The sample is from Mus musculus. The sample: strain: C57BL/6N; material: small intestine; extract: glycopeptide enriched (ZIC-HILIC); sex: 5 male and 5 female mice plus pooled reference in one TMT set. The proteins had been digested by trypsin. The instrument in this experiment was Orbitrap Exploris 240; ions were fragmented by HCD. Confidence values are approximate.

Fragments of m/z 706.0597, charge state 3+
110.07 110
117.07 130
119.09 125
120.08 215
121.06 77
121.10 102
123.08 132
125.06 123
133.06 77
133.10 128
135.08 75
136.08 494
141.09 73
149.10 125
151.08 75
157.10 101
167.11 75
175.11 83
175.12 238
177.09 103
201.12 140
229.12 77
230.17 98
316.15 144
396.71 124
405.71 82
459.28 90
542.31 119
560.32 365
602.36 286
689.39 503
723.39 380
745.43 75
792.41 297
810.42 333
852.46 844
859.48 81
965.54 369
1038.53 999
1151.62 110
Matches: {"[TMT6plex]-AASTYSLDILYSGSGILR": "secure, 99%"}
Modified residues: a TMT 6/10/11-plex tag on the N-terminus; Molecular formula: C92[13C]4H155N22[15N]O30; Theoretical neutral mass: 2115.1415 Da; Cleavages seen: 10 of 17; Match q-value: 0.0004; Protein: Microsomal triglyceride transfer protein large subunit (Mttp, O08601); Species: Mus musculus; Order taken from the database: A1-S3, L7-D8, G13-L17
Ion assignments: 175.12 [y1 +R], 602.36 [y6], 689.39 [y7 +S], 852.46 [y8 +Y], 965.54 [y9 +L], 459.28 [b3 +[TMT6plex]-AAS], 560.32 [b4 +T], 723.39 [b5 +Y], 810.42 [b6 +S], 1038.53 [b8 +LD], 1151.62 [b9 +I], 542.31 [b4-H2O], 792.41 [b6-H2O], 201.12 [SL internal], 229.12 [LD internal], 316.15 [SLD internal], 136.08 [immonium Y], 230.17 [whole tag]